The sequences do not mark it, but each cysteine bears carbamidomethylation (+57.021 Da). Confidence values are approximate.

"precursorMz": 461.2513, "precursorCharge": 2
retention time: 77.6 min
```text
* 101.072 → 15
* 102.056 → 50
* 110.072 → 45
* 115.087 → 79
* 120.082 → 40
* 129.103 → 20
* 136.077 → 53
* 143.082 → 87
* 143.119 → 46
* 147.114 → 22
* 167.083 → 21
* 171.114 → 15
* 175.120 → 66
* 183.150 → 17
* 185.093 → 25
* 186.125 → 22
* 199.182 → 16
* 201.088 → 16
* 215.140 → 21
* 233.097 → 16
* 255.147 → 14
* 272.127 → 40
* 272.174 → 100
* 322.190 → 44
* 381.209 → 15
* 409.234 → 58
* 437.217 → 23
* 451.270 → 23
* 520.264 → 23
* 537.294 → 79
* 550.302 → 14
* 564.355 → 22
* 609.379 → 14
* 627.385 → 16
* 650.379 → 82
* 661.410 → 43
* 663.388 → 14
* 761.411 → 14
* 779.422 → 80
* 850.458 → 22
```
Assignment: AAELQHPR
Conf.: 99%
Next best: -
Modifications: none; Chemical formula: C39H64N14O12; Theoretical neutral mass: 920.4828 Da; Explained intensity: 62%; Specificity: one end was not made by the enzyme
Annotation:
y(1): 175.120
y(2): 272.174
y(3): 409.234
y(4): 537.294
y(5): 650.379
y(6): 779.422
y(7): 850.458
b(2): 143.082
b(3): 272.127
y(2)-NH3: 255.147
y(4)-NH3: 520.264
y(6)-H2O: 761.411
y(6)-H2O^2+: 381.209
a(2): 115.087
int(AE): 201.088
imm Q: 101.072
imm E: 102.056
imm H: 110.072

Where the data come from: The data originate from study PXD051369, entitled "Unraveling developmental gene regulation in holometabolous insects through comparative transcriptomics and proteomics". The material is from Bombyx mori. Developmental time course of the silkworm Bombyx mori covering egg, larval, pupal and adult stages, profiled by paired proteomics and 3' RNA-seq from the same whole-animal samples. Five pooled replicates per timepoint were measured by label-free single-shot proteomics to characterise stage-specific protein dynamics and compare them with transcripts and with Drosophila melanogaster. The proteins had been digested by trypsin. Setup: Orbitrap Exploris 480, HCD.